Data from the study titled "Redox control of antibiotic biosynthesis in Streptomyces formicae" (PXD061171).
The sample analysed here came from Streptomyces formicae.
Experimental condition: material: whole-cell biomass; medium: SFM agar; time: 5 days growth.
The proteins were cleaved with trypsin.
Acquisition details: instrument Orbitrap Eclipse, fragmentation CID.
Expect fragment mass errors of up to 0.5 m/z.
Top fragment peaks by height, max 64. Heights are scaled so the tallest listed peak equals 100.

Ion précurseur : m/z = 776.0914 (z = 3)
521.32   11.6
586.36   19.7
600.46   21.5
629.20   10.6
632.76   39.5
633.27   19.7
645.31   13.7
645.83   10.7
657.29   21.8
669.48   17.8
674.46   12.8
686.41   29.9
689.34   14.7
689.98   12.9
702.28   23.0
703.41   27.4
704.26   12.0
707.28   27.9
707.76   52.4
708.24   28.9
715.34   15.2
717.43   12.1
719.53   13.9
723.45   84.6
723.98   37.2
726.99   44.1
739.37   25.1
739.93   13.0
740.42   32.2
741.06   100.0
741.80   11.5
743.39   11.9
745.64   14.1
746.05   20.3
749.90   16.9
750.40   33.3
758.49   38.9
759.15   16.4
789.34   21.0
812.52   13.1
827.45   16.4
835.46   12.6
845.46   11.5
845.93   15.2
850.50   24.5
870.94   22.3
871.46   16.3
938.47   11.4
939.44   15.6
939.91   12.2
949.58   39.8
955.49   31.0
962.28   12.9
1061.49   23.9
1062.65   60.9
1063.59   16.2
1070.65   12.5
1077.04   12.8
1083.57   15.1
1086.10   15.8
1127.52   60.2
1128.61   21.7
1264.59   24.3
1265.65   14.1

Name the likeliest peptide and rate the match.
[+304.2071]-LAVDFVIHGDQGLAGPWAR (0.99)

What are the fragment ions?
  586.36 y5
  600.46 b8^2+
  632.76 y12^2+
  657.29 y6
  686.41 b10^2+
  689.34 y13^2+
  703.41 b4
  704.26 b4 13C
  739.37 y14^2+
  750.40 b11^2+
  812.52 y15^2+
  827.45 y8
  835.46 b13^2+
  850.50 b5
  870.94 b14^2+
  949.58 b6
  955.49 y9
  1062.65 b7
  1063.59 b7 13C
  1077.04 b18^2+
  1127.52 y11
  1128.61 y11 13C
  1264.59 y12
  1265.65 y12 13C

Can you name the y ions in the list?
y5, y6, y8, y9, y11, y12, y13, y14 and y15.

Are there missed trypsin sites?
Count: 0.

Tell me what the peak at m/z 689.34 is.
That's y13^2+ at m/z 689.34, in other words the last 13 residues (IHGDQGLAGPWAR), charge 2+.

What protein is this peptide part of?
Iron utilization protein (KY5_1423, A0A291Q3Y7), residues 97 to 115.